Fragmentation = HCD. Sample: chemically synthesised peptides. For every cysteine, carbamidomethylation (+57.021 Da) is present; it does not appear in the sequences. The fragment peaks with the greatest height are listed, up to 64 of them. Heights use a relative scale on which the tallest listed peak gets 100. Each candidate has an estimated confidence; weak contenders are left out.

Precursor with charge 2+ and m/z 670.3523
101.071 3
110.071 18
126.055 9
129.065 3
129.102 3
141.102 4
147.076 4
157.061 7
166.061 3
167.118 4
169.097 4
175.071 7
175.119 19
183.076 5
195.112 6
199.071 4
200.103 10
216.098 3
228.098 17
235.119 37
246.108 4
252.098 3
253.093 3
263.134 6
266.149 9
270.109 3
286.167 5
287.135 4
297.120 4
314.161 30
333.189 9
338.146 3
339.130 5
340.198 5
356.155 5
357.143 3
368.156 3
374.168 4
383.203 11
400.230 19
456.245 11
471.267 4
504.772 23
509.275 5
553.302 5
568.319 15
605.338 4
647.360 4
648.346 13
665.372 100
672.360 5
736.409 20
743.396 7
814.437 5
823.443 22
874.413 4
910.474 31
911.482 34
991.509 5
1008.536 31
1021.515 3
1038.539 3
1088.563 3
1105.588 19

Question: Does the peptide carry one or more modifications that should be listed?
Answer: No, none.

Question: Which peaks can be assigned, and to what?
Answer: y1 +R = 175.119 | y6 = 672.360 | y7 +A = 743.396 | y8 +A = 814.437 | y9 +P = 911.482 | y9++ = 456.245 | y10 +P = 1008.536 | y10++ = 504.772 | y11 +P = 1105.588 | y11++ = 553.302 | b2 +HP = 235.119 | y10-NH3 = 991.509 | y11-NH3 = 1088.563 | b3-H2O = 314.161 | int. AAG = 200.103 | int. PPA = 266.149 | immonium H = 110.071

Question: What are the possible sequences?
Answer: HPPPPAAGFGVHR (confidence 99%)

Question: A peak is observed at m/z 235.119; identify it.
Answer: Identity of m/z 235.119: b2 - the first 2 residues (HP), charge 1+.

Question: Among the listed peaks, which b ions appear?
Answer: b2.

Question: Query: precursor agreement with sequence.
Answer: The mass error is -3.3 ppm, as the calculated m/z is 670.3545.